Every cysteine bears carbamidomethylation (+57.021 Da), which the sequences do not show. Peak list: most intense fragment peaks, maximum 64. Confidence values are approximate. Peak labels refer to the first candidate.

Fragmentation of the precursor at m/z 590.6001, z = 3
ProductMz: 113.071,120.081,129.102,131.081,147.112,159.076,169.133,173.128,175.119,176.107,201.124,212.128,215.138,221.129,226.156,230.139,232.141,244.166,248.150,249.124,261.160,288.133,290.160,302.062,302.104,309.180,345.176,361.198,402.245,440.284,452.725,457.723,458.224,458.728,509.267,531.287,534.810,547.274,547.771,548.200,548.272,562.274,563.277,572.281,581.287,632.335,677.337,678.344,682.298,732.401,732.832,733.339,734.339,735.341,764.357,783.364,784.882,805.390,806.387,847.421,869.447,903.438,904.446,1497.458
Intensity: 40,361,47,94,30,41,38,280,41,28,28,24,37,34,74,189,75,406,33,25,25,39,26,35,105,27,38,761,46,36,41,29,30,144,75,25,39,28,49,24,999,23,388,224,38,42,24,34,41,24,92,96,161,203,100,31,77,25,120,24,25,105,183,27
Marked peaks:
ion	m/z
imm. F	120.081
y1-H2O	129.102
a2	131.081
y1	147.112
b2	159.076
y2-H2O	226.156
y2	244.166
b3-H2O	288.133
y4	440.284
y11(2+)	682.298
y6	732.401
y12(2+)	732.832
y12(2+)+i	733.339
y7	869.447
Best match: GTFTM[Oxidation]TMDHYEPVPK, low, 50% / GTFTMTM[Oxidation]DHYEPVPK, low, 50%
Positional isomers that this scan does not fully resolve.
Neutral mass: 1768.778 Da

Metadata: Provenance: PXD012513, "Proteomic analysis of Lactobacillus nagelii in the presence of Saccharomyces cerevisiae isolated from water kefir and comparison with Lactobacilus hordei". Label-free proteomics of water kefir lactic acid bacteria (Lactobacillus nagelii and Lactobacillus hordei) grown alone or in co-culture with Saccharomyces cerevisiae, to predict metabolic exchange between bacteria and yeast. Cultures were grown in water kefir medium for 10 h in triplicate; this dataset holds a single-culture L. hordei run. Conditions of this sample: organism: Liquorilactobacillus hordei; strain: TMW 1.1822; material: whole culture cells; treatment: none (single culture); time: 10 hour; medium: water kefir medium. Protease: trypsin. These are HCD spectra acquired on Q Exactive HF.